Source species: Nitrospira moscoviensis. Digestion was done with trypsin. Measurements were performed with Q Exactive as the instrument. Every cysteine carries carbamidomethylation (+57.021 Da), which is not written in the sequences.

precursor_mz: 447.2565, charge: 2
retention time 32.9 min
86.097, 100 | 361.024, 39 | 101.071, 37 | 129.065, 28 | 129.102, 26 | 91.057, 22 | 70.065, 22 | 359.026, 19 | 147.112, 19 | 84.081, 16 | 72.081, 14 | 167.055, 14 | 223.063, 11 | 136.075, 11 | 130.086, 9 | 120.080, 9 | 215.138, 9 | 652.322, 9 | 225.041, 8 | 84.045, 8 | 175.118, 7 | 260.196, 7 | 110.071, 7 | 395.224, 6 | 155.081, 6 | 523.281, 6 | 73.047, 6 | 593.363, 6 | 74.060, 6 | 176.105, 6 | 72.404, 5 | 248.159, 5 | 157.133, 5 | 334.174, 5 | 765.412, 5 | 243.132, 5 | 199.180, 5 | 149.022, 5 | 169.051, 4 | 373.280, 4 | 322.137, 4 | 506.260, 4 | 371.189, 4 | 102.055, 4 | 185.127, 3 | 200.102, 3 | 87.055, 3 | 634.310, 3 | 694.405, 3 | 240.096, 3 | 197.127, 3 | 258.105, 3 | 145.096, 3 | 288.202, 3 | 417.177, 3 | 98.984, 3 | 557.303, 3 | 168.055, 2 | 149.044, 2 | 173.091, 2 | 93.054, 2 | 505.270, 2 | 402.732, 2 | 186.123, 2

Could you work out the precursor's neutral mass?
892.498 Da; that is (m/z − 1.00728) times 2.

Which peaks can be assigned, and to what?
147.112: y1 +K; 260.196: y2 +L; 373.280: y3 +L; 593.363: y5 +GY; 694.405: y6 +T; 129.065: b2 +AG; 200.102: b3 +A; 129.102: y1-H2O; 130.086: y1-NH3; 402.732: y8-H2O^2; 101.071: a2; 322.137: internal-TGY; 334.174: internal-GYL; 74.060: immonium T; 84.081: immonium K-NH3; 86.097: immonium L/I; 136.075: immonium Y

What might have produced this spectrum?
AGATGYLLK (confidence 0.99)

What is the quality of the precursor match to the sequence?
The theoretical value, m/z 447.2582, yields a relative error of -3.8 ppm.